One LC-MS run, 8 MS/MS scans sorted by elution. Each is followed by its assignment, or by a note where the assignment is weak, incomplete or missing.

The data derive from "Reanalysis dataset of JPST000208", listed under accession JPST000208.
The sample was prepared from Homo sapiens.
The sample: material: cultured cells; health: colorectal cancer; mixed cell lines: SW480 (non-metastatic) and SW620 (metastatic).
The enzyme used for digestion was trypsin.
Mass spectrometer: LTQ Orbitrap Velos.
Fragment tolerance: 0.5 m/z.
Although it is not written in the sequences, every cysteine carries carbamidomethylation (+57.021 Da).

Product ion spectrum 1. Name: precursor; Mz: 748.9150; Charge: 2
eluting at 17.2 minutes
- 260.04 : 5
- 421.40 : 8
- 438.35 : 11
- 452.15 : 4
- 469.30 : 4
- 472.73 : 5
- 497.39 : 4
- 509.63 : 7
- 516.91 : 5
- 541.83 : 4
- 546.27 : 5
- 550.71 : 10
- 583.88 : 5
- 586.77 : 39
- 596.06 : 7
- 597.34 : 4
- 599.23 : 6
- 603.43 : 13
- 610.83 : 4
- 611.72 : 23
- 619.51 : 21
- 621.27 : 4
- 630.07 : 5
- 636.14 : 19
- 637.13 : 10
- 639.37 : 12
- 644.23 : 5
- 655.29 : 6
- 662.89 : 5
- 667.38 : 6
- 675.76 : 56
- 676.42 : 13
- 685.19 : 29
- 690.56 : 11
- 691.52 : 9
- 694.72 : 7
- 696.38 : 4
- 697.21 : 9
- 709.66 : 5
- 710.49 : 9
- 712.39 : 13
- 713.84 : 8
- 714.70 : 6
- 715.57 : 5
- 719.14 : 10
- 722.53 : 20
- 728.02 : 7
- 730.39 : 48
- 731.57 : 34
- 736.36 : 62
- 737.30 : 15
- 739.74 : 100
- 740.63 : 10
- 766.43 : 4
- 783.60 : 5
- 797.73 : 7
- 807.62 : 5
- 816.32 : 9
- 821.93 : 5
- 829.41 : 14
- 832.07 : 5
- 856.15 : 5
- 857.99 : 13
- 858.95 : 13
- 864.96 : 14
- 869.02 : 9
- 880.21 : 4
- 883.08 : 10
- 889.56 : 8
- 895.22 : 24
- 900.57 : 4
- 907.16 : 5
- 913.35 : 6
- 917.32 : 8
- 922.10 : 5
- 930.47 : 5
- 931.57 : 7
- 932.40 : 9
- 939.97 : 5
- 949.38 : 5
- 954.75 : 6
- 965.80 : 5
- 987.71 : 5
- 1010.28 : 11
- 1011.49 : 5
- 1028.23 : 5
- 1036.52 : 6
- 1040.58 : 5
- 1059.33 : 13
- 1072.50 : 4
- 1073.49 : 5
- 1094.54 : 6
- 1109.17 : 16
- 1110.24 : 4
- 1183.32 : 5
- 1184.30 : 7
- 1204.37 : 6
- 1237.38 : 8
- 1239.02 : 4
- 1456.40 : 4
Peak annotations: 895.22 y7, 1010.28 y8 +D, 1109.17 y9 +V, 1237.38 y10 +K, 619.51 y10(2+), 260.04 b2 +CV, 1059.33 b9, 611.72 b10(2+) +Y, 675.76 b11(2+) +K, 697.21 b6-H2O, 913.35 b8-H2O, 1204.37 b10-H2O, 739.74 p-H2O(2+), 1110.24 y9 13C
Best hit: CVKVDLSEKYKK (0.99)

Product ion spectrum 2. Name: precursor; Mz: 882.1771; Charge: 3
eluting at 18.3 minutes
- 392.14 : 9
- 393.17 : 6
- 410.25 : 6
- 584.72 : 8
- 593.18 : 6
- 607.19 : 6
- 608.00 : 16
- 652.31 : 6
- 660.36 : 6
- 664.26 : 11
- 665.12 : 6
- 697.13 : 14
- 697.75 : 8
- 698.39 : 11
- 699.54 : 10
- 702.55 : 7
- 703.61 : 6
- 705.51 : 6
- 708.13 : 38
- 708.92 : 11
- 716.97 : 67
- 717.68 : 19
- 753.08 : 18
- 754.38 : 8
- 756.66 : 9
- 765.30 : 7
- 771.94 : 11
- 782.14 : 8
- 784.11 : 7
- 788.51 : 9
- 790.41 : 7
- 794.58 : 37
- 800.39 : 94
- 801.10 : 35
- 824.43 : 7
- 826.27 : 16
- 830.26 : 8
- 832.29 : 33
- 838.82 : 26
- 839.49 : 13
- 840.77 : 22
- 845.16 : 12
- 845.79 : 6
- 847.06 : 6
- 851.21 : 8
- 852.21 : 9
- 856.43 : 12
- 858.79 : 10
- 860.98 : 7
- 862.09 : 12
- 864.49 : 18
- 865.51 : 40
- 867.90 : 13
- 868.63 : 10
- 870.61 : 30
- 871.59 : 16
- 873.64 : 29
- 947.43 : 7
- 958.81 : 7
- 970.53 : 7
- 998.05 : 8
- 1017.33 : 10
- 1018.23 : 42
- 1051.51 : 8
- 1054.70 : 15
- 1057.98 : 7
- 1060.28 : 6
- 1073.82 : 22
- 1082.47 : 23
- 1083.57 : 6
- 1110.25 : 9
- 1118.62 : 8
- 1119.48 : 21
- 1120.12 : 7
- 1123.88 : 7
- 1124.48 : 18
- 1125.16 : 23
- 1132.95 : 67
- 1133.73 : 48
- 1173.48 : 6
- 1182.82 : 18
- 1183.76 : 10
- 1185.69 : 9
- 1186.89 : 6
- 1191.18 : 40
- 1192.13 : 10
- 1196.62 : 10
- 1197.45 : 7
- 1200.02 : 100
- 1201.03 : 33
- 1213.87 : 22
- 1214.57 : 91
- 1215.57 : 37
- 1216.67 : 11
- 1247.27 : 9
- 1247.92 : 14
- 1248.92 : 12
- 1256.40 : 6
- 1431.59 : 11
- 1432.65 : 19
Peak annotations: nothing assigned
Best hit: unknown

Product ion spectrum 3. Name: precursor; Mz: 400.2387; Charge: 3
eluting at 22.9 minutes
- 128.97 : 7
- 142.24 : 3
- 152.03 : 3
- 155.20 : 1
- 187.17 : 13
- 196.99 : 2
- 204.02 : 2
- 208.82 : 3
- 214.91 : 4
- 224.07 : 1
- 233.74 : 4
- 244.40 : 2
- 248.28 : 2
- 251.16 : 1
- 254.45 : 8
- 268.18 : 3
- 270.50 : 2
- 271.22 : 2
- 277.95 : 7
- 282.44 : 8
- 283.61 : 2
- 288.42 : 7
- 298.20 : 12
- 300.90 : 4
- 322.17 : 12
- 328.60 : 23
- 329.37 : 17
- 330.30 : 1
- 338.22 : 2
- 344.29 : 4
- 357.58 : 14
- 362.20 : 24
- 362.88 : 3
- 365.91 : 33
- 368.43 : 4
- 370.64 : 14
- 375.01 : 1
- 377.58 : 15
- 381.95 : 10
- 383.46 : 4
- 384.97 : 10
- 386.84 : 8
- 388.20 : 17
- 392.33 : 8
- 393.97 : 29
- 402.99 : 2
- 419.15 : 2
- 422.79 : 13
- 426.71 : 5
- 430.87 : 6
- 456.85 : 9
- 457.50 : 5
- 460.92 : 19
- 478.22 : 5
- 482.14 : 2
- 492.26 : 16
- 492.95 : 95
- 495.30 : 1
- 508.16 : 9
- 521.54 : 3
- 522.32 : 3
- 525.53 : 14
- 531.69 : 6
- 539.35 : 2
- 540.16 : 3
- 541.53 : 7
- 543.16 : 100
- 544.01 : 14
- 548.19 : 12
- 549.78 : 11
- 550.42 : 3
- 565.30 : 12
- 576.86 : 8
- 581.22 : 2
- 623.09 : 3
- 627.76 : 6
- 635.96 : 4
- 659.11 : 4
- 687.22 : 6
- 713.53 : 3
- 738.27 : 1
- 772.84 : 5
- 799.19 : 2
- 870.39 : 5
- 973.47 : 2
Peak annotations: nothing assigned
Best hit: no confident match

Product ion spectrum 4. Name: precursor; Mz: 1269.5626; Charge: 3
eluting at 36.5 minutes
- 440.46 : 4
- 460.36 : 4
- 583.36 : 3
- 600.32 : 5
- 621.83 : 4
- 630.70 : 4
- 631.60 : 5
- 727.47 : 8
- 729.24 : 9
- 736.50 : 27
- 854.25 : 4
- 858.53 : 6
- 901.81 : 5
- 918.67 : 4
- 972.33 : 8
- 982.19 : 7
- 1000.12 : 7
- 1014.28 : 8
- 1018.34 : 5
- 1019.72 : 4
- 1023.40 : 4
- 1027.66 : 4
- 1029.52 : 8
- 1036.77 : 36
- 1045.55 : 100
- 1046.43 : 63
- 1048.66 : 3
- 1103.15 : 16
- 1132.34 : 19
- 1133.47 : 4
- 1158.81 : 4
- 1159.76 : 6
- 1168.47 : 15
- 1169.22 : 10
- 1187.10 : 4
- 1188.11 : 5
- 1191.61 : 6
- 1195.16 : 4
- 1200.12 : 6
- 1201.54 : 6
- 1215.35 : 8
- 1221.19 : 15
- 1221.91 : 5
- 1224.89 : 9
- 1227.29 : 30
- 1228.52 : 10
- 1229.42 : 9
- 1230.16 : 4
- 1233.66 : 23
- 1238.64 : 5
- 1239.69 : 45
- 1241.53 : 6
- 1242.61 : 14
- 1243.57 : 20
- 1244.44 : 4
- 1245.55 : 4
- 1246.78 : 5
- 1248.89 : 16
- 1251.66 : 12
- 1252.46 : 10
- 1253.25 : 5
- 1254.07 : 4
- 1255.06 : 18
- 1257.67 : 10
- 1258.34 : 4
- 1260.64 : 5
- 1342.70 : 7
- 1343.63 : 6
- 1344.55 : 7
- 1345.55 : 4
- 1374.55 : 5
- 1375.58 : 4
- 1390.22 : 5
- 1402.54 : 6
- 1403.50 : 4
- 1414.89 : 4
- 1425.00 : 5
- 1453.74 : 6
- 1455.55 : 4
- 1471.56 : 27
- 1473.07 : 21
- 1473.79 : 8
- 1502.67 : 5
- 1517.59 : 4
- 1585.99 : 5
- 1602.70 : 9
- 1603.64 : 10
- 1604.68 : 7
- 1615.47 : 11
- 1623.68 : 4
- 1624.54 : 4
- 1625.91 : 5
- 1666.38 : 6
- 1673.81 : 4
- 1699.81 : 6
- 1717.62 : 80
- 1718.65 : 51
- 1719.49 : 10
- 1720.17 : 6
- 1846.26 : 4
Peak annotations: 440.46 y3 +HRK, 600.32 y4 +C, 729.24 y5 +E, 858.53 y6 +E, 1260.64 y10, 1374.55 y11 +N, 1471.56 y12 +P, 736.50 y12(2+), 1045.55 y18(2+), 1238.64 y22(2+), 1623.68 y32(2+), 460.36 b4, 1029.52 b11, 1402.54 b16, 1473.79 b17 +A, 1602.70 b18 +E, 1717.62 b19 +D, 1168.47 b25(2+), 1221.19 b36(3+), 1242.61 y10-H2O, 1243.57 y10-NH3, 1453.74 y12-H2O, 1257.67 b14-NH3, 1103.15 y19(2+) or b24-H2O(2+), 1244.44 y10-NH3 13C, 1375.58 y11 13C, 1403.50 b16 13C, 1718.65 b19 13C
Best hit: SSERTPGAATASASGAAEDGACGCLPNPGTFEECHRK (0.99)

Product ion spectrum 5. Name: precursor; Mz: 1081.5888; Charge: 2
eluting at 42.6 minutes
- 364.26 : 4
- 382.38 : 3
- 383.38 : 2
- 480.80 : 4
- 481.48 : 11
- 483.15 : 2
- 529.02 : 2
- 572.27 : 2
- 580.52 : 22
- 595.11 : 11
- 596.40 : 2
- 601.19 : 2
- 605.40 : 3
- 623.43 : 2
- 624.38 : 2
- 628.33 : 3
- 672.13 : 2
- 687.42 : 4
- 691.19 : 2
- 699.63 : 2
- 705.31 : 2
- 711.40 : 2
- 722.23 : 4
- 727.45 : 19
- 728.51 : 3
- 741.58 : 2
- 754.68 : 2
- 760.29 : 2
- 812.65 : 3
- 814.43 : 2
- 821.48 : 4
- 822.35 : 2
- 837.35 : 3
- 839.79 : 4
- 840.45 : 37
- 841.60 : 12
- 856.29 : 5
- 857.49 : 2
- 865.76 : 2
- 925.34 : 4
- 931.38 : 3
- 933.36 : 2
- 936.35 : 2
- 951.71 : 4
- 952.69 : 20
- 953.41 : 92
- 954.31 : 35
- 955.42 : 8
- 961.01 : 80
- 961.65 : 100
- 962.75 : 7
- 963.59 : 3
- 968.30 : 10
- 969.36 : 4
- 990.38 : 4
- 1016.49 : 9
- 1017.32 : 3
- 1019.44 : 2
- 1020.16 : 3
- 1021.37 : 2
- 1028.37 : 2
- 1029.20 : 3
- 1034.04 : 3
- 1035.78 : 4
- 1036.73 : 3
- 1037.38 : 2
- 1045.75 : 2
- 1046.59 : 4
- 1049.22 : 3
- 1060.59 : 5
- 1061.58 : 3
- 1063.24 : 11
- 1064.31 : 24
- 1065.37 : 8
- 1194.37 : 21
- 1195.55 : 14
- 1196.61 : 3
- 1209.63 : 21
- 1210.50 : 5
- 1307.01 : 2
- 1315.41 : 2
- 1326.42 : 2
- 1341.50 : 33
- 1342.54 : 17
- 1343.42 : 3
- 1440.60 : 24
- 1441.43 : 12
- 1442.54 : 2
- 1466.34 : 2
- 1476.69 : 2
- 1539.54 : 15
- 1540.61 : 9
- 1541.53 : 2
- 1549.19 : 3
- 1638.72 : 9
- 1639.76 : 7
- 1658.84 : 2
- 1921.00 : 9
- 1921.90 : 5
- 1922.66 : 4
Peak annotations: 595.11 y4, 856.29 y6 +TC, 953.41 y7 +P, 1194.37 y9 +IK, 1341.50 y10 +F, 1440.60 y11 +V, 1539.54 y12 +V, 1638.72 y13 +V, 1921.00 y16 +PGK, 961.01 y16(2+), 722.23 b7, 821.48 b8 +V, 1209.63 b11 +FIK, 1064.31 y8-NH3, 705.31 b7-NH3, 822.35 b8 13C, 954.31 y7 13C, 1065.37 y8-NH3 13C, 1195.55 y9 13C, 1210.50 b11 13C, 1342.54 y10 13C, 1441.43 y11 13C, 1540.61 y12 13C, 1639.76 y13 13C, 1921.90 y16 13C
Best hit: IQPGKVVVFIKPTCPYCR (0.99)

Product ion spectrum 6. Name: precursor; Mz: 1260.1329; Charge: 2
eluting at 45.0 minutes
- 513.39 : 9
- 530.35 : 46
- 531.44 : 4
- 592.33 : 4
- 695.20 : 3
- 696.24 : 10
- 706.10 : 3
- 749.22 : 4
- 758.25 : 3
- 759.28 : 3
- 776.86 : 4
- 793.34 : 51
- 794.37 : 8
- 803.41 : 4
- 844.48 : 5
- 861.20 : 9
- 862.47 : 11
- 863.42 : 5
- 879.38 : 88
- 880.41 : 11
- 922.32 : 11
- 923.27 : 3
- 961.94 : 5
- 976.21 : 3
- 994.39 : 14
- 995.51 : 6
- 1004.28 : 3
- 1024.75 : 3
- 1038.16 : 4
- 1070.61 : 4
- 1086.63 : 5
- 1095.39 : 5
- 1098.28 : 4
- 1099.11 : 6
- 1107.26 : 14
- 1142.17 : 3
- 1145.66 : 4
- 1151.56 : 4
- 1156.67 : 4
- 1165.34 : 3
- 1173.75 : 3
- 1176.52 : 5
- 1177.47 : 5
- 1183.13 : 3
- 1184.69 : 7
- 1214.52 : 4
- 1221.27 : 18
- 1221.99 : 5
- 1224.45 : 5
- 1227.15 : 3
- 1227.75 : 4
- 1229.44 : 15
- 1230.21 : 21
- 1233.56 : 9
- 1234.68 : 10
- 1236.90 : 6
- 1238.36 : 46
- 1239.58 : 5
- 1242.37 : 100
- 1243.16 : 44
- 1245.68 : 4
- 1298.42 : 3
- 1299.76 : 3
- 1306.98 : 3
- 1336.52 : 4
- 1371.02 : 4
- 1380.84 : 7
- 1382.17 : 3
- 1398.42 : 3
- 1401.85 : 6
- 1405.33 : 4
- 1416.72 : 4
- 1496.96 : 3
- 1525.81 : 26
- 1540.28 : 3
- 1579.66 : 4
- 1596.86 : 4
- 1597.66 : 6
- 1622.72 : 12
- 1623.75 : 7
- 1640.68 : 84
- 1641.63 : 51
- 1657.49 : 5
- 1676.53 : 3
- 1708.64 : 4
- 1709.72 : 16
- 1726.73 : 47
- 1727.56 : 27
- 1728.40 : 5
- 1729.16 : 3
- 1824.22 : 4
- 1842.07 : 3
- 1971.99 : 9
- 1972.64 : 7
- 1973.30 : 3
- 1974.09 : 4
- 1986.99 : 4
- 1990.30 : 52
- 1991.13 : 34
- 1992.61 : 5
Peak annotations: 530.35 y4, 879.38 y7 +FSD, 994.39 y8 +D, 1597.66 y13, 1726.73 y14 +E, 793.34 b7, 922.32 b8 +E, 1298.42 b11 +YVN, 1525.81 b13 +VK, 1640.68 b14 +D, 513.39 y4-NH3, 861.20 y7-H2O, 862.47 y7-NH3, 1416.72 y12-H2O, 1579.66 y13-H2O, 1709.72 y14-NH3, 1986.99 y16-H2O, 1622.72 b14-H2O, 1971.99 b17-H2O, 531.44 y4 13C, 794.37 b7 13C, 863.42 y7-NH3 13C, 880.41 y7 13C, 923.27 b8 13C, 995.51 y8 13C, 1641.63 b14 13C, 1727.56 y14 13C
Best hit: TVASRYDEYVNVKDFSDKINR (0.90)

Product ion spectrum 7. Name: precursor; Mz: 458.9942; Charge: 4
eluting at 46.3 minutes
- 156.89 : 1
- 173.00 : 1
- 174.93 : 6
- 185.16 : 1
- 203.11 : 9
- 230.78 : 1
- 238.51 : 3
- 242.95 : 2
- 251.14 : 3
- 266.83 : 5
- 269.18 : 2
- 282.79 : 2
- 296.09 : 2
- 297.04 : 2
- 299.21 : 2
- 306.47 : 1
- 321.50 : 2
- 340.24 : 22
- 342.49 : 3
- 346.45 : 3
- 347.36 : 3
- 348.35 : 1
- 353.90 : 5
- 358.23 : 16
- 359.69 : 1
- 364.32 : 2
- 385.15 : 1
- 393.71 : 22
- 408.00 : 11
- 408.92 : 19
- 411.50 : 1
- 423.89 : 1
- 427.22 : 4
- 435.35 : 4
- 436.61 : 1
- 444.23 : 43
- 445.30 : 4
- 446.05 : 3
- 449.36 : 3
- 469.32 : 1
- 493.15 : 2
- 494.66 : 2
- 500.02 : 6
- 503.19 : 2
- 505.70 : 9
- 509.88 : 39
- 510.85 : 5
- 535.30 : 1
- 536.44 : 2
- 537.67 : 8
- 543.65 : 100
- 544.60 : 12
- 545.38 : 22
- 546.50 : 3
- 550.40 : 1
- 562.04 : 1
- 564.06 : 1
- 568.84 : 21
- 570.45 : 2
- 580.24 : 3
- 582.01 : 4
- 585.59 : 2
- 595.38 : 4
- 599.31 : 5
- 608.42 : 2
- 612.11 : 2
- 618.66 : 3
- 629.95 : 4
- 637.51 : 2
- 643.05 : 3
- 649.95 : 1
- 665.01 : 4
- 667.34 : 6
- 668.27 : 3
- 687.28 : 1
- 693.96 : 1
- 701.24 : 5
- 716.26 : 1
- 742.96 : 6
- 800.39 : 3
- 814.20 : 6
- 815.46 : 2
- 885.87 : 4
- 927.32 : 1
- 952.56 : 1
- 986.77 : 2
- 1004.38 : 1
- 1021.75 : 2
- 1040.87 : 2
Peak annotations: nothing assigned
Best hit: unidentified

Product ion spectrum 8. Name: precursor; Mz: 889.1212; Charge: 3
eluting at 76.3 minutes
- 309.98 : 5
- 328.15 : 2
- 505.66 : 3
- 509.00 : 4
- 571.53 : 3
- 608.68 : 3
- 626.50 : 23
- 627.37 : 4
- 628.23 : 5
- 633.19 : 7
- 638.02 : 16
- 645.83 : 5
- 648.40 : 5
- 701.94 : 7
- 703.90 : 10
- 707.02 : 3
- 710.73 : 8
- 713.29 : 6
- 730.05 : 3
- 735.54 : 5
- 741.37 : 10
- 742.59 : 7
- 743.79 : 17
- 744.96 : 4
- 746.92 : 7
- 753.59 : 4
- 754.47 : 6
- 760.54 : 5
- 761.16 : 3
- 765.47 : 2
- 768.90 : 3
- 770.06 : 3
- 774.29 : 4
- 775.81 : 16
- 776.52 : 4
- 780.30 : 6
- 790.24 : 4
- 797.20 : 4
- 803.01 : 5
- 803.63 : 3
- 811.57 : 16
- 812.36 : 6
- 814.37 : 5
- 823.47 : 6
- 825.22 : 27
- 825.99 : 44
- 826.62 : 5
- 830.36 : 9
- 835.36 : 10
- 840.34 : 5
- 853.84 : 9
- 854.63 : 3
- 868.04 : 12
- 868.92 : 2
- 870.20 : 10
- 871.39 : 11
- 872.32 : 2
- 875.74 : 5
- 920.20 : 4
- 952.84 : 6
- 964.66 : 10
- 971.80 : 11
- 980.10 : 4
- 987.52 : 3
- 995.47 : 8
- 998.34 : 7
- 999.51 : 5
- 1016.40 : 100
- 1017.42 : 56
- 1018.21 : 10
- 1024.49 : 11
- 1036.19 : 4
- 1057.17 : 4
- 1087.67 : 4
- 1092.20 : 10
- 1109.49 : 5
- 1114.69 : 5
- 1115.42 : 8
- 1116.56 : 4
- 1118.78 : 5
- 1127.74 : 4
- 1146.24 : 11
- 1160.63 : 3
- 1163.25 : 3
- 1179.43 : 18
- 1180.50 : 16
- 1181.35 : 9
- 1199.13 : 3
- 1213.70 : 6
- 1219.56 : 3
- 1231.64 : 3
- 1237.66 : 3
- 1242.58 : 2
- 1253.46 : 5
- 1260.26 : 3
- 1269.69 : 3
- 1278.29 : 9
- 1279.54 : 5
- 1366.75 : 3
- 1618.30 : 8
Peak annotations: 1016.40 y9, 1179.43 y10 +Y, 741.37 b7, 638.02 b11(2+), 743.79 b13(2+) +LV, 980.10 b17(2+), 1231.64 b21(2+), 998.34 y9-H2O, 825.22 y14(2+) or b14(2+), 1180.50 y10 13C
Best hit: RLGSLVDEFKELVYPPDYNPEGK (0.90)